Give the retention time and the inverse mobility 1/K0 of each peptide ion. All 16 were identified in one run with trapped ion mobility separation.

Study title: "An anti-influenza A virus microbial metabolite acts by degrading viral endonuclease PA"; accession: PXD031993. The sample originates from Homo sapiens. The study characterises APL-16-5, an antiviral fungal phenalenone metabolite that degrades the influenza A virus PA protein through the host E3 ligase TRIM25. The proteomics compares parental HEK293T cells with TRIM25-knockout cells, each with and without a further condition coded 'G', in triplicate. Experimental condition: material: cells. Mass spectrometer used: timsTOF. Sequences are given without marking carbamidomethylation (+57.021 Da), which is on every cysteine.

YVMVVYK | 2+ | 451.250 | 33.3 min | 0.797
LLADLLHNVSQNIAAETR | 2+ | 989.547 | 74.9 min | 1.231
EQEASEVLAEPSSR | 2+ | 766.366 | 23.2 min | 1.015
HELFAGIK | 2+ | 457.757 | 28.1 min | 0.817
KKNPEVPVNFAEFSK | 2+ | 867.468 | 38.2 min | 1.096
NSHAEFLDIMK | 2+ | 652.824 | 44.4 min | 0.984
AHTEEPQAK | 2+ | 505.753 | 2.0 min | 0.843
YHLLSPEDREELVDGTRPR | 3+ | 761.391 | 32.9 min | 1.033
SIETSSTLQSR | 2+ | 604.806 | 14.1 min | 0.929
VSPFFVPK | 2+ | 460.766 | 47.8 min | 0.821
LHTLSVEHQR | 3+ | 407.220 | 8.5 min | 0.772
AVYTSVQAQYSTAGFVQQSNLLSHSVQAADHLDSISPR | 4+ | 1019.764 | 69.3 min | 1.205
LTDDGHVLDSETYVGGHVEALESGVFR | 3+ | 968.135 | 62.5 min | 1.057
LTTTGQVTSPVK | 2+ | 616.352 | 20.4 min | 0.958
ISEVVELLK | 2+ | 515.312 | 53.3 min | 0.856
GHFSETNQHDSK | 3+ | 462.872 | 4.5 min | 0.767